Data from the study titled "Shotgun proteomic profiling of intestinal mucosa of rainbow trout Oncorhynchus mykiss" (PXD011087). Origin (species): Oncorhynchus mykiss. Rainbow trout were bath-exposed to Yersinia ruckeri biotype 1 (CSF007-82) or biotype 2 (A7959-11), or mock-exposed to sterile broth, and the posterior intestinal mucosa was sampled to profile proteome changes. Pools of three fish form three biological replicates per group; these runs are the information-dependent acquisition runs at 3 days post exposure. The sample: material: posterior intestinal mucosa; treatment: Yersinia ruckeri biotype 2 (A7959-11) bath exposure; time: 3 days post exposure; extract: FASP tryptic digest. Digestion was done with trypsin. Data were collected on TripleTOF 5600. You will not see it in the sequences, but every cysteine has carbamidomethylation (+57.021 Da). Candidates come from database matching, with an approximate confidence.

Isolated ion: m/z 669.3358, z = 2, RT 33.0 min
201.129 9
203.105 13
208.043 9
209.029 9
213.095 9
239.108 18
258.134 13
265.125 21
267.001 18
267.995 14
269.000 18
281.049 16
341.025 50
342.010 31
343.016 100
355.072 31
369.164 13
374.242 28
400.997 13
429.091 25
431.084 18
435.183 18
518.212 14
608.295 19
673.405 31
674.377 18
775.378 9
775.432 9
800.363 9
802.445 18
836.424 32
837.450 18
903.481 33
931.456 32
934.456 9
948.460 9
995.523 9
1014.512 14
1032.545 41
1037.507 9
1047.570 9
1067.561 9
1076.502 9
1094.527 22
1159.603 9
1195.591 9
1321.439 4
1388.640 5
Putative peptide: AAYETELADARK [90%]
Modifications: none
Precursor error: -3.9 ppm
Share of listed intensity explained: 18%
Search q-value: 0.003
Measured neutral mass: 1336.657 Da
Residues whose order the peaks leave open: L7-K12
Fragment annotation: 435.183 -> b4, 673.405 -> y6, 802.445 -> y7, 903.481 -> y8, 1014.512 -> y9-18, 1032.545 -> y9, 1195.591 -> y10